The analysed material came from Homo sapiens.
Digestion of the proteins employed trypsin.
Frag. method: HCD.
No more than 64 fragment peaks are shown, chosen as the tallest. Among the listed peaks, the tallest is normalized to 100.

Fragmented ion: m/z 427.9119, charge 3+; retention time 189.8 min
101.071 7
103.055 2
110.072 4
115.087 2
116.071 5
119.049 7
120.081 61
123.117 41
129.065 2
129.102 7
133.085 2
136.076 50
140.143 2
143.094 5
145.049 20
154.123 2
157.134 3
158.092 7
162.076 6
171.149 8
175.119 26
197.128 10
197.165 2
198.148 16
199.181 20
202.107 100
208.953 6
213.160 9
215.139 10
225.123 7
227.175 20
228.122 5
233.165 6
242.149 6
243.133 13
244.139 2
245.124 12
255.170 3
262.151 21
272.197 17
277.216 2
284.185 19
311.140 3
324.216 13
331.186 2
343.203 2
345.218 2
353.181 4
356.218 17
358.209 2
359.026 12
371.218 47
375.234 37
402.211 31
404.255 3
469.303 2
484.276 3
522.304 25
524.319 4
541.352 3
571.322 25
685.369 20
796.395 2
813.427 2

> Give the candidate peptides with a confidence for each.
LLELQYFISR [0.99]

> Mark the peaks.
101.071: Q immonium
120.081: F immonium
136.076: Y immonium
158.092: y1-NH3+
175.119: y1+
199.181: a2+
227.175: b2+
244.139: y2-H2O+
245.124: y2-NH3+
262.151: y2+
356.218: b3+
358.209: y3-NH3+
375.234: y3+
469.303: b4+
484.276: LELQ internal
522.304: y4+
685.369: y5+
796.395: y6-NH3+
813.427: y6+

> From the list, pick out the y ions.
y1, y2, y3, y4, y5 and y6.

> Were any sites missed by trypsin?
Zero.

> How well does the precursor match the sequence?
Compared with the calculated m/z (427.9116), the error amounts to +0.8 ppm.